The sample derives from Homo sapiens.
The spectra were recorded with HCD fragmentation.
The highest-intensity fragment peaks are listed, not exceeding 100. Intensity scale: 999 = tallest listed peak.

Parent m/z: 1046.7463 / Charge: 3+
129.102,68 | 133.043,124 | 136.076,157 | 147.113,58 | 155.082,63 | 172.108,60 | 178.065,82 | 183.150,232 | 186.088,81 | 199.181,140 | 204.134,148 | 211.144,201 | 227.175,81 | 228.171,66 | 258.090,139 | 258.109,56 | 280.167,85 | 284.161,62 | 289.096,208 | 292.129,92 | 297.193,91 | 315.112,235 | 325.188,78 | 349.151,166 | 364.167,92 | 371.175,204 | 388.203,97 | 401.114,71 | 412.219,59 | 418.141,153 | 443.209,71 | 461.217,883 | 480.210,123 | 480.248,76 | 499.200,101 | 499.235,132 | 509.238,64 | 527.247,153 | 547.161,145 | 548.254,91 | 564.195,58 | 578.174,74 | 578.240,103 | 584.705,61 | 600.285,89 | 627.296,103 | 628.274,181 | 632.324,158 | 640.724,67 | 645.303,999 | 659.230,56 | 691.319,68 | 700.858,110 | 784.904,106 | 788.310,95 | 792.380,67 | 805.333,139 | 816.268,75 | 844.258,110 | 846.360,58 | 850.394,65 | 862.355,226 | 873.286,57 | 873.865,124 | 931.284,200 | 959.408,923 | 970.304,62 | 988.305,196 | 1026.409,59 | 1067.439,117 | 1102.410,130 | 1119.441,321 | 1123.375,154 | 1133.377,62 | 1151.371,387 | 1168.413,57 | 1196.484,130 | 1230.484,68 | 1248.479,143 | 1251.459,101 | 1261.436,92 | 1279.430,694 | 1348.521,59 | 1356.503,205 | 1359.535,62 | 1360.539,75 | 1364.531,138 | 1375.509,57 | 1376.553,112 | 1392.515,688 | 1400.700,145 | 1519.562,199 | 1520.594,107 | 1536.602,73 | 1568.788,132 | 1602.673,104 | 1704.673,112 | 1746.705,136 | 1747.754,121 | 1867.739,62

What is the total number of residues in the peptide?
The peptide has 26 residues.

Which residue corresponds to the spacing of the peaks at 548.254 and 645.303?
A gap of 97.049 fits proline (P), residue mass 97.053.

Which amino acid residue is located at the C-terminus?
Lysine (K)

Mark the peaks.
147.113: y1 +K
204.134: y2 +G
364.167: y3 +C(+57.02)
461.217: y4 +P
548.254: y5 +S
645.303: y6 +P
805.333: y7 +C(+57.02)
862.355: y8 +G
959.408: y9 +P
480.210: y9^2+
1119.441: y10 +C(+57.02)
1248.479: y11 +E
1376.553: y12 +Q
1746.705: y15 +PLC(+57.02)
873.865: y15^2+
258.109: b2 +(+43.01)-N(+0.98)V
418.141: b3 +C(+57.02)
844.258: b6 +EC(+57.02)H
988.305: b8 +SG
1151.371: b9 +Y
1279.430: b10 +Q
1392.515: b11 +L
1602.673: b13 +PL
129.102: y1-H2O
443.209: y4-H2O
627.296: y6-H2O
628.274: y6-NH3
788.310: y7-NH3
1102.410: y10-NH3
1230.484: y11-H2O
1359.535: y12-NH3
1519.562: y13-NH3
1067.439: y18-NH3^2+
401.114: b3-NH3
970.304: b8-H2O
1133.377: b9-H2O
1261.436: b10-H2O
1375.509: b11-NH3
1251.459: a10
1364.531: a11
155.082: PG internal
183.150: LP-CO internal
211.144: LP internal
258.090: C(+57.02)P internal
289.096: C(+57.02)Q internal
292.129: YQ internal
315.112: C(+57.02)PG internal
349.151: GYQ internal
371.175: PLC(+57.02) internal
499.200: PGC(+57.02)PS internal
499.235: PLC(+57.02)Q internal
578.174: C(+57.02)QEC(+57.02) internal
133.043: imm C(cam)
136.076: imm Y
1360.539: y12-NH3 iso1

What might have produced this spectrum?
{"(+43.01)-N(+0.98)VC(+57.02)EC(+57.02)HSGYQLPLC(+57.02)QEC(+57.02)PGC(+57.02)PSPC(+57.02)GK": "99%"}

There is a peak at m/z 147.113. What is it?
m/z 147.113, ion y1, the last residue (K), charge 1+.

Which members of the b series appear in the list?
b2, b3, b6, b8, b9, b10, b11 and b13.

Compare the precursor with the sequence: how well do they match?
Calculation gives m/z 1046.7482, hence an error of -1.8 ppm.

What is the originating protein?
Integrin beta-2 (ITGB2, P05107), residues 599 to 624.